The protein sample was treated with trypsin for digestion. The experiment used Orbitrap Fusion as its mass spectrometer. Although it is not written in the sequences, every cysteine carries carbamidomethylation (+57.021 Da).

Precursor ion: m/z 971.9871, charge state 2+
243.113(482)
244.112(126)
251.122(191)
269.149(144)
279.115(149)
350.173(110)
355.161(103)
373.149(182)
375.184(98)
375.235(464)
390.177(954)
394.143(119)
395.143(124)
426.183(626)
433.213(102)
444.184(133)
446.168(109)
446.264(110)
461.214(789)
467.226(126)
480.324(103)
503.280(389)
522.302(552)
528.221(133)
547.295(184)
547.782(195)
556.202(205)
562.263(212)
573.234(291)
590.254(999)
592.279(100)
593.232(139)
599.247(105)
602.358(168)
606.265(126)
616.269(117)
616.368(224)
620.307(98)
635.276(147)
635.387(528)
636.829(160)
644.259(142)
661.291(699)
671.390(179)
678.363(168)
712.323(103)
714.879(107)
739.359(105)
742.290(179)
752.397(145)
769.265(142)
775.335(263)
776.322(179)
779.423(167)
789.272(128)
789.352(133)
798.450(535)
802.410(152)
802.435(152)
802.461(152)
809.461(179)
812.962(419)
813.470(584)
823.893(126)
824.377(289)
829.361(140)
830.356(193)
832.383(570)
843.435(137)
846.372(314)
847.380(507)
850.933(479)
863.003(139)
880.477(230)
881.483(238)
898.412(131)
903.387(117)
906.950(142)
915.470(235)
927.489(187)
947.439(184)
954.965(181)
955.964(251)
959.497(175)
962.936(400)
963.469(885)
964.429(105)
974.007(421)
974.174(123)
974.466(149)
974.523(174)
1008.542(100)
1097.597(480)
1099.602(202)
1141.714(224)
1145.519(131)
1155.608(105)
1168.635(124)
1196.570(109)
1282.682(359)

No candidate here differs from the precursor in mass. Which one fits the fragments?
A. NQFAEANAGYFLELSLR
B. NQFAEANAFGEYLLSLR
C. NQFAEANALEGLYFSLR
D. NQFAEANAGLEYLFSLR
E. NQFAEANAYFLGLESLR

It's D: NQFAEANAGLEYLFSLR. Matching b and y ions: 13 for A, 12 for B, 15 for C, 17 for D and 12 for E.

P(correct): 99%
Peaks accounted for: 590.254 b5, 390.177 b3, 963.469 precursor-NH3(2+), 461.214 b4, 661.291 b6, 522.302 y4, 798.450 y6, 635.387 y5, 1097.597 y9, 850.933 y15(2+), 375.235 y3, 1282.682 y11, 846.372 b8, 573.234 b5-NH3, 775.335 b7, 562.263 a5, 927.489 y7, 373.149 b3-NH3, 444.184 b4-NH3, 1145.519 b11, 1168.635 y10, 903.387 b9